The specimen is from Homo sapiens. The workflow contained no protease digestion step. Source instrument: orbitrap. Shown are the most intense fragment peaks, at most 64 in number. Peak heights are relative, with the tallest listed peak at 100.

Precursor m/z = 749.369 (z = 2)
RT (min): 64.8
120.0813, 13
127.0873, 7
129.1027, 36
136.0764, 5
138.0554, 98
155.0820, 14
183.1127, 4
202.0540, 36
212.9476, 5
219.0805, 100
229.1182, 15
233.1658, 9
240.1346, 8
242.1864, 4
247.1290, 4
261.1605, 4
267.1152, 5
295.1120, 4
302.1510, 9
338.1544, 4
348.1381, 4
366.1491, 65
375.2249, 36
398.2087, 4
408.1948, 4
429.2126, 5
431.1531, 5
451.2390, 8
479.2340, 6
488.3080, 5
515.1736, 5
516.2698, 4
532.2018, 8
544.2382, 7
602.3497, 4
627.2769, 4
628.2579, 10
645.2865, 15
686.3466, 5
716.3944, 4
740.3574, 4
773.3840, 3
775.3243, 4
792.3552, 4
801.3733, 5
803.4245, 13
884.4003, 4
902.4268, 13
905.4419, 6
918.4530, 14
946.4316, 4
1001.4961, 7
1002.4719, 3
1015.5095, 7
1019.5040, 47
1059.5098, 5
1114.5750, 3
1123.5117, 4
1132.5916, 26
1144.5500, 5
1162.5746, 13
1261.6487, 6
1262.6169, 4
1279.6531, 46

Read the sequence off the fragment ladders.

Precursor at m/z 749.369 and 2+, hence neutral mass 1496.723 Da.

y ladder from the C-terminus, baseline water + proton = 19.018:
y2 247.1290: +228.1112 = maybe D + L/I, or E + V, or M + P; order not shown
y3 375.2249: +128.0959 = K
y4 488.3080: +113.0831 = L/I
y5 602.3497: +114.0417 = N
y6 716.3944: +114.0447 = N
y7 803.4245: +87.0301 = S
y8 918.4530: +115.0285 = D
y9 1019.5040: +101.0510 = T
y10 1132.5916: +113.0876 = L/I
y11 1279.6531: +147.0615 = F
Remaining mass between the last y ion and MH+: 218.08 = maybe A + M(+15.99), or M + S; order not shown

b series (read from the N-terminus; start 1.007, a proton):
b2 219.0805: +218.0732 = maybe A + M(+15.99), or M + S; order not shown
b3 366.1491: +147.0686 = F
b4 479.2340: +113.0849 = L/I
b 1123.5117: +644.2777 = a gap of unknown composition
Remainder from the last b ion to MH+ minus water: 356.21 = a gap of unknown composition

Putting the steps together: {218.0732}FLTDSNNLK{228.1112}. This is not a full sequence. Mass does not tell L from I, so L stands for either.

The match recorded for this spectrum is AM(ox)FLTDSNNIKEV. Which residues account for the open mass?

218.0732 Da is AM(ox), whose residues add up to 218.073.
228.1112 Da is EV, whose residues add up to 228.111.
The peptide's calculated mass is 1496.718 Da.

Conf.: 99%
Interpreted peaks: 219.0805 = b2 | 366.1491 = b3 | 1019.5040 = y9 | 1279.6531 = y11 | 375.2249 = y3 | 1132.5916 = y10 | 229.1182 = y2-18 | 918.4530 = y8 | 155.0820 = b2-64 | 803.4245 = y7 | 120.0813 = Imm-F | 233.1658 = int FL-28 | 302.1510 = b3-64 | 451.2390 = a4 | 1001.4961 = y9-18 | 479.2340 = b4 | 1261.6487 = y11-18 | 1059.5098 = b10-64 | 488.3080 = y4 | 431.1531 = int DSNN | 267.1152 = int M(ox)F-28 | 429.2126 = int SNNI | 338.1544 = a3 | 946.4316 = b9-64 | 295.1120 = int M(ox)F | 602.3497 = y5 | 716.3944 = y6 | 242.1864 = int IK | 408.1948 = int M(ox)FL | 348.1381 = b3-18 | 740.3574 = precursor-18^2 | 247.1290 = y2 | 261.1605 = int FL | 1123.5117 = b10 | 1262.6169 = y11-17 | 1114.5750 = y10-18 | 1002.4719 = y9-17